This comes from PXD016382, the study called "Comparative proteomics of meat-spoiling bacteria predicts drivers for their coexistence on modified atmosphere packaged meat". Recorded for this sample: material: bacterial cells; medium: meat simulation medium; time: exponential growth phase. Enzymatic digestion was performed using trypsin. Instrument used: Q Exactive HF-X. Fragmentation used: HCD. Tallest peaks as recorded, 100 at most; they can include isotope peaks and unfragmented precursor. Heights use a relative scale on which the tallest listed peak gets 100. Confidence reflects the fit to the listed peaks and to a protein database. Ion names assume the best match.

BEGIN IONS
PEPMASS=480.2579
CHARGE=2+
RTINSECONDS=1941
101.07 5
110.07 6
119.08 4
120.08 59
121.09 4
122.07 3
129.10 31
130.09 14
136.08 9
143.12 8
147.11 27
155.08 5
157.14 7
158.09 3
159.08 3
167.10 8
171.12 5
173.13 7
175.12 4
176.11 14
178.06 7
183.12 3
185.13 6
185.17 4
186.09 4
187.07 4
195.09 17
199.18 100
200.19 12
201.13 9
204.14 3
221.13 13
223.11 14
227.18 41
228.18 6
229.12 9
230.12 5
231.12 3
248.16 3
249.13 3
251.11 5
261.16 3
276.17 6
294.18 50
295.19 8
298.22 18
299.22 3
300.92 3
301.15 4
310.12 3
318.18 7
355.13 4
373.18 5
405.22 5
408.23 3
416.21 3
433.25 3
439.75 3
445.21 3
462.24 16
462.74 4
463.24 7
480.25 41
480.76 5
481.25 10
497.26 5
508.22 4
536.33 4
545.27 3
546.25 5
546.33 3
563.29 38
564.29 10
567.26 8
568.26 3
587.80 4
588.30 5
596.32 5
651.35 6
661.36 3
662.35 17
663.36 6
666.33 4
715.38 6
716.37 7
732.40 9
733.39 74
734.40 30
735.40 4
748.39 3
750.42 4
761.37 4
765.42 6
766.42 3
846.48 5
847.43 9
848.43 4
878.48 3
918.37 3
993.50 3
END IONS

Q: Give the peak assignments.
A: {"147.11": "y1", "294.18": "y2", "765.42": "y7", "195.09": "b2", "310.12": "b3", "567.26": "b6", "666.33": "b7", "129.10": "y1-18", "130.09": "y1-17", "276.17": "y2-18", "167.10": "a2", "373.18": "internal-N(deam)SVA", "110.07": "immonium H", "120.08": "immonium F", "121.09": "immonium F 13C", "295.19": "y2 13C", "568.26": "b6 13C", "766.42": "y7 13C"}

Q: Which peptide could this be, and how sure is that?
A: GHN(deam)SVAVFK
Reliability: 0.99
Other possibilities: none

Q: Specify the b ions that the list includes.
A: b2, b3, b6 and b7.

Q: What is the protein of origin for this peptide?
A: Lactonase family protein (KII88_00795, A0AB35FXC4, Leuconostoc gelidum), residues 261 to 269; number of other genes with the same peptide: 1.

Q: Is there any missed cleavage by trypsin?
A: No missed sites.